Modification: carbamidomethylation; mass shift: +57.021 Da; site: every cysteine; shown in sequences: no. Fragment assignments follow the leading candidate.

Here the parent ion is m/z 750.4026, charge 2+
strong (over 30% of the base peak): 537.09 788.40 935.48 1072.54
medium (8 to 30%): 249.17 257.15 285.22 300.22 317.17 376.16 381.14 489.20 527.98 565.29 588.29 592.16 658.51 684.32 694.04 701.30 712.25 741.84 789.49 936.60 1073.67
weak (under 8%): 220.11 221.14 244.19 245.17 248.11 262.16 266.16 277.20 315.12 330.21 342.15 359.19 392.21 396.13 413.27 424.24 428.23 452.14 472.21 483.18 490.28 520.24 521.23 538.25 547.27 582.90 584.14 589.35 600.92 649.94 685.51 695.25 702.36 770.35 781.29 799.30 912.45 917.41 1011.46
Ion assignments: y2+ +SR (262.16) | y3+ +N (376.16) | y4+ +I (489.20) | y5+ +V (588.29) | y6+ +L (701.30) | y7+ +S (788.40) | y8+ +F (935.48) | y9+ +H (1072.54) | y9++ (537.09) | y10++ +Q (600.92) | y11++ +D (658.51) | y12++ +A (694.04) | b3+ +LAD (300.22) | b4+ +Q (428.23) | b5+ +H (565.29) | b6+ +F (712.25) | b7+ +S (799.30) | b8+ +L (912.45) | b9+ +V (1011.46) | y2-H2O+ (244.19) | y3-NH3+ (359.19) | y4-NH3+ (472.21) | y7-H2O+ (770.35) | y8-H2O+ (917.41) | y9-H2O++ (527.98) | b5-H2O+ (547.27) | b7-H2O+ (781.29) | y6-NH3+ or a6+ (684.32) | y4+ isotope (490.28) | y5+ isotope (589.35) | y6+ isotope (702.36) | y7+ isotope (789.49) | y8+ isotope (936.60) | y9+ isotope (1073.67)
Candidate peptides:
- LADQHFSLVINSR	firm
Modifications: none | Precursor error: +0.9 ppm | Matched intensity: 75% | Bond coverage: 11 of 12 | Protein's organism: Bacillus subtilis

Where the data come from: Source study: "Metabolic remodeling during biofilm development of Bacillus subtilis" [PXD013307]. The sample analysed here came from Bacillus subtilis subsp. subtilis NCIB 3610 = ATCC 6051 = DSM 10. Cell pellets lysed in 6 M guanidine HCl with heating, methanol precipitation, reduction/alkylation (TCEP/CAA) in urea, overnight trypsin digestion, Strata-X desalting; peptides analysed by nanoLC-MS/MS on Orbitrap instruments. Sample conditions: strain: NCIB 3610; material: pellicle biofilm cells; time: 28 h. Protease used: trypsin. Fragmentation = HCD. Fragment tolerance: 0.5 m/z.